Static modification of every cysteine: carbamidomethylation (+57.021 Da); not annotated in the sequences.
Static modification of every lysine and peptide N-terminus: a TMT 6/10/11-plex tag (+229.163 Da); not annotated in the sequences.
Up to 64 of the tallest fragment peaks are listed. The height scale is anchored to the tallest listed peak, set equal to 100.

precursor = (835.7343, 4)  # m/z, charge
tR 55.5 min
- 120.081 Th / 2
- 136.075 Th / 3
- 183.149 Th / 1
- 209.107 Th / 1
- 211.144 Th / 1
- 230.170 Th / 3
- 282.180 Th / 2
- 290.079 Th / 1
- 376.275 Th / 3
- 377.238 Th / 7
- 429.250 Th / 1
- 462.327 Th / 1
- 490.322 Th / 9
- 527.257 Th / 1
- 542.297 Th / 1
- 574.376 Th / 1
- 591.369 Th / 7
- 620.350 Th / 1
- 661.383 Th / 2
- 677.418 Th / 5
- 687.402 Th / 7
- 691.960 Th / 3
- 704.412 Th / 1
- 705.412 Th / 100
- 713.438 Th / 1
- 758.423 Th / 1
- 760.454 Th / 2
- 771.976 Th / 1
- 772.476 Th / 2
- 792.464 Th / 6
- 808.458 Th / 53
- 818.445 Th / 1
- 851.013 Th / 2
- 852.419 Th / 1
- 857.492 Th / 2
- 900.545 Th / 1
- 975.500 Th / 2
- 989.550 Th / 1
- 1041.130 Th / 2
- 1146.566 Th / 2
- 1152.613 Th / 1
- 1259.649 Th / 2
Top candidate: SVLDNVCEIPLAVSACPLGAIKPTK - 0.90
Bond coverage: 10 of 24
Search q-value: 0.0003
Protein: Dissimilatory-type sulfite reductase subunit beta (dsrB, A0A6P1ZKV4)
Taxon: Oceanidesulfovibrio marinus
Specificity: one end was not made by the enzyme
Marked peaks: 230.170 is whole tag; 376.275 is y1; 691.960 is y9++; 851.013 is y12++; 772.476 is y10++ iso1; 1041.130 is y16++; 857.492 is b6; 1259.649 is b9; 1146.566 is b8; 758.423 is b5; 771.976 is y10++; 900.545 is y13++; 574.376 is y3

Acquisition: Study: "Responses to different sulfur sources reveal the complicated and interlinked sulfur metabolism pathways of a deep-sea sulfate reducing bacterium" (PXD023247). The sample originates from Oceanidesulfovibrio marinus. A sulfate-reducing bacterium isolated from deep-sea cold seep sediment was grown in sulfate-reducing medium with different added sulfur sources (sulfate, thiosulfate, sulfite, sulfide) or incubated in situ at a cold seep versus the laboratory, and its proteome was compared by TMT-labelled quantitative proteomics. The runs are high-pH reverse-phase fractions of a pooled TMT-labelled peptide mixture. Sample conditions: run type: fraction series; strain: CS1; material: cells. Cleaved with trypsin. Instrument: Q Exactive Plus; fragmentation: HCD.